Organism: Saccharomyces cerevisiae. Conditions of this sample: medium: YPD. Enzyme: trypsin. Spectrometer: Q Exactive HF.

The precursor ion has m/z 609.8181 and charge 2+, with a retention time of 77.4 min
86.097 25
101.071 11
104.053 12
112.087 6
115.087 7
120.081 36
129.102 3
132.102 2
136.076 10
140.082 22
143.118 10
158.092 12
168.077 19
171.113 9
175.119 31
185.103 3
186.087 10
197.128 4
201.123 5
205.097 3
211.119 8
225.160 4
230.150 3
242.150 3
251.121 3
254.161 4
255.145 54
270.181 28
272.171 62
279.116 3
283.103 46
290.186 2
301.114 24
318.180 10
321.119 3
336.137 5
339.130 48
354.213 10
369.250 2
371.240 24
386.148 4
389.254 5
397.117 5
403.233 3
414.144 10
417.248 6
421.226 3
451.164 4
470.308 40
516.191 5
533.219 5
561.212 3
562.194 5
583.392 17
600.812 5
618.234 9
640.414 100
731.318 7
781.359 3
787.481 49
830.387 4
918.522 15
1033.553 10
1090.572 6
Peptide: QGDMFGIVVPR
Estimated confidence: high, 99%
Modified residues: none | Monoisotopic mass: 1217.6227 Da | Error: -0.8 ppm | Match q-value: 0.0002 | Specificity: one end was not made by the enzyme | Residues whose order the peaks leave open: none
Ion assignments:
m/z 86.097: immonium L/I
m/z 101.071: a1
m/z 104.053: immonium M
m/z 112.087: immonium R-NH3
m/z 120.081: immonium F
m/z 143.118: internal GI-CO
m/z 158.092: a2
m/z 168.077: b2-H2O
m/z 171.113: internal GI
m/z 175.119: y1
m/z 186.087: b2
m/z 197.128: internal VP
m/z 205.097: internal FG
m/z 251.121: internal MF-CO
m/z 254.161: y2-H2O
m/z 255.145: y2-NH3
m/z 270.181: internal GIV
m/z 272.171: y2
m/z 279.116: internal MF
m/z 283.103: b3-H2O
m/z 301.114: b3
m/z 318.180: internal FGI
m/z 336.137: internal MFG
m/z 354.213: y3-NH3
m/z 369.250: internal GIVV
m/z 371.240: y3
m/z 414.144: b4-H2O
m/z 417.248: internal FGIV
m/z 451.164: internal GDMF
m/z 470.308: y4
m/z 561.212: b5-H2O
m/z 562.194: b5-NH3
m/z 583.392: y5
m/z 600.812: precursor-H2O 2+
m/z 618.234: b6-H2O
m/z 640.414: y6
m/z 731.318: b7-H2O
m/z 787.481: y7
m/z 830.387: b8-H2O
m/z 918.522: y8
m/z 1033.553: y9
m/z 1090.572: y10